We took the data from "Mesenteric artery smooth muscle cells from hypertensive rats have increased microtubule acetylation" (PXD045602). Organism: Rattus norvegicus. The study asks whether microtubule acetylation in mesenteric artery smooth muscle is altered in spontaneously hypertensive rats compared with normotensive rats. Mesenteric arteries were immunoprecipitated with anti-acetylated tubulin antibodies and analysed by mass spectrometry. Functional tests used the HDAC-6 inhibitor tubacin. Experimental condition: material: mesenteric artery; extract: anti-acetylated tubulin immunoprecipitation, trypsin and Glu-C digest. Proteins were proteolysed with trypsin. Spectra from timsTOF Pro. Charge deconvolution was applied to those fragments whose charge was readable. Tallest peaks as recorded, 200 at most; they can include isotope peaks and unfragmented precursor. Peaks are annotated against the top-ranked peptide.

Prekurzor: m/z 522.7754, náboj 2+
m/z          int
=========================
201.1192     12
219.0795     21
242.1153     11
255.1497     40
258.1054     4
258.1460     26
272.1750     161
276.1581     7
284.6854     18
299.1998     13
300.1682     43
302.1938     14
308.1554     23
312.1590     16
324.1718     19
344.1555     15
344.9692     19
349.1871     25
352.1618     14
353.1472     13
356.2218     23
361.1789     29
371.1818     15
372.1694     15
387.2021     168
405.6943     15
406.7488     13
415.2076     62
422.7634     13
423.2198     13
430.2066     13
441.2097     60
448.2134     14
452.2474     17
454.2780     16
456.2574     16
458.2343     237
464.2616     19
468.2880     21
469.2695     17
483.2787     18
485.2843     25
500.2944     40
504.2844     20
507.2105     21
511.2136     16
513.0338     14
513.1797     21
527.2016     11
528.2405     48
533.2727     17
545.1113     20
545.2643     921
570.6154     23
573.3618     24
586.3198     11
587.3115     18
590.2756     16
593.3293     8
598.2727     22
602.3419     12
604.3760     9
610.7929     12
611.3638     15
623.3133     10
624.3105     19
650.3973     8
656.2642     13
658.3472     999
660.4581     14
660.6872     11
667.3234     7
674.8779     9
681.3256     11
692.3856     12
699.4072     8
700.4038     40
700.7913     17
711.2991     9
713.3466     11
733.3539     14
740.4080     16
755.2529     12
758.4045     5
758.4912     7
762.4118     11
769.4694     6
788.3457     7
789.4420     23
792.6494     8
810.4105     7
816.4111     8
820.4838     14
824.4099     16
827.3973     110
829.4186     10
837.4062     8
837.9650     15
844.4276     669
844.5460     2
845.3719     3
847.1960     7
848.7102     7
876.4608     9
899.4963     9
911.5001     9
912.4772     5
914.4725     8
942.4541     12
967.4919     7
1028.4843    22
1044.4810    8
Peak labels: y3 = 361.18, y4 = 458.23, y5 = 545.26, y6 = 658.35, y7 = 844.43, b2 = 201.12, b3 = 387.20, b4 = 500.29, b5 = 587.31, y3-NH3 = 344.16, y4-NH3 = 441.21, y5-NH3 = 528.24, y7-NH3 = 827.40, internal LW-CO = 272.18, internal LW = 300.17
First choice: SLWISPGER
Probability: 0.99
Mods: none
Error: -3.6 ppm
Bond coverage: 5 of 8
From protein: Ig-like domain-containing protein (ENSRNOG00000064697, A0A8I6A0F4)
Location: 23-31
Measured neutral mass: 1043.536 Da
Stretches of unproven order: S1-L2, G7-R9